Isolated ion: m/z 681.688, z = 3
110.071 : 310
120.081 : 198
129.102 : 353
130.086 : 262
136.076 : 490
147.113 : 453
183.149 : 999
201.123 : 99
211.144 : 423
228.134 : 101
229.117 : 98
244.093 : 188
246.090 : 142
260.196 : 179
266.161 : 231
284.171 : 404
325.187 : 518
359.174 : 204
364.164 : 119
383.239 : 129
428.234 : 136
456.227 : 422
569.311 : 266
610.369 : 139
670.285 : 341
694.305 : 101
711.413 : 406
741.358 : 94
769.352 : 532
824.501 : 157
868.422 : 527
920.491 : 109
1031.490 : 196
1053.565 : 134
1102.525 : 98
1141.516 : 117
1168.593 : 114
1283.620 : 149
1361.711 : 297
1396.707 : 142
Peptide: PLFGIC[+57.0215]LGHQLLSTAAGC[+57.0215]K [tentative]
Observed mass: 2042.042 Da
Peak identities: y1 (147.113); y3 (364.164); y9 (920.491); b2 (211.144); y1-H2O (129.102); y1-NH3 (130.086); y11-NH3 (1168.593); a2 (183.149); imm H (110.071); imm F (120.081)

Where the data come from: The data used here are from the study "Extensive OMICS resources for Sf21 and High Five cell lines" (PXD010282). The study covers Spodoptera frugiperda and Trichoplusia ni. The sample: strain: Sf21; material: cells; extract: tryptic peptides, high pH reversed-phase prefractionated; method: MaxQuant Andromeda peak list, HCD FTMS. Proteins were subjected to digestion with trypsin. Fragments with a clear isotope pattern were recalculated as singly charged ions.